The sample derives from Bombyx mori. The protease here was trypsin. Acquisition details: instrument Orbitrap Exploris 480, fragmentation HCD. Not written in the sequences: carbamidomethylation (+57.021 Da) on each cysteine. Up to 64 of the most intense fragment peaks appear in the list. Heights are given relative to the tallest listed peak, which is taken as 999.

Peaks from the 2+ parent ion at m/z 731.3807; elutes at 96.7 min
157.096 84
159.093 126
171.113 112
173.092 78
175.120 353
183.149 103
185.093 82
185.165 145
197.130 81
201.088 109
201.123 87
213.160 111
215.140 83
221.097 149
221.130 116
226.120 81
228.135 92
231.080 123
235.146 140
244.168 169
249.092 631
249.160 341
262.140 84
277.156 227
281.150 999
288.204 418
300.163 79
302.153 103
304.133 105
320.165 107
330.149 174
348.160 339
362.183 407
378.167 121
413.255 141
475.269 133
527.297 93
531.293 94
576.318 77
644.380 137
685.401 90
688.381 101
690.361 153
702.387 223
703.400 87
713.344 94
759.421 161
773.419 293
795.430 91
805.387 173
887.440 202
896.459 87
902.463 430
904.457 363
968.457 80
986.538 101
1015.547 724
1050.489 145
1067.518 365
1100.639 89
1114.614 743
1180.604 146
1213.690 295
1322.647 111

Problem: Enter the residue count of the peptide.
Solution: It has 12 residues.

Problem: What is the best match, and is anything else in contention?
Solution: M(ox)TVVLEELQDLR
Certainty: fairly confident

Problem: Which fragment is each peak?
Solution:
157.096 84 ?
159.093 126 ?
171.113 112 ?
173.092 78 ?
175.120 353 y1+
183.149 103 ?
185.093 82 b2-CH4SO+
185.165 145 ?
197.130 81 ?
201.088 109 ?
201.123 87 ?
213.160 111 ?
215.140 83 ?
221.097 149 a2+
221.130 116 ?
226.120 81 ?
228.135 92 ?
231.080 123 b2-H2O+
235.146 140 ?
244.168 169 ?
249.092 631 b2+
249.160 341 ?
262.140 84 ?
277.156 227 ?
281.150 999 ?
288.204 418 y2+
300.163 79 ?
302.153 103 ?
304.133 105 ?
320.165 107 a3+
330.149 174 b3-H2O+
348.160 339 b3+
362.183 407 ?
378.167 121 ?
413.255 141 ?
475.269 133 ?
527.297 93 ?
531.293 94 y4+
576.318 77 ?
644.380 137 y5+
685.401 90 ?
688.381 101 ?
690.361 153 ?
702.387 223 ?
703.400 87 ?
713.344 94 ?
759.421 161 ?
773.419 293 y6+
795.430 91 ?
805.387 173 ?
887.440 202 ?
896.459 87 ?
902.463 430 y7+
904.457 363 ?
968.457 80 ?
986.538 101 ?
1015.547 724 y8+
1050.489 145 ?
1067.518 365 ?
1100.639 89 ?
1114.614 743 y9+
1180.604 146 ?
1213.690 295 y10+
1322.647 111 ?

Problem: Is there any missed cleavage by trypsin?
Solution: None.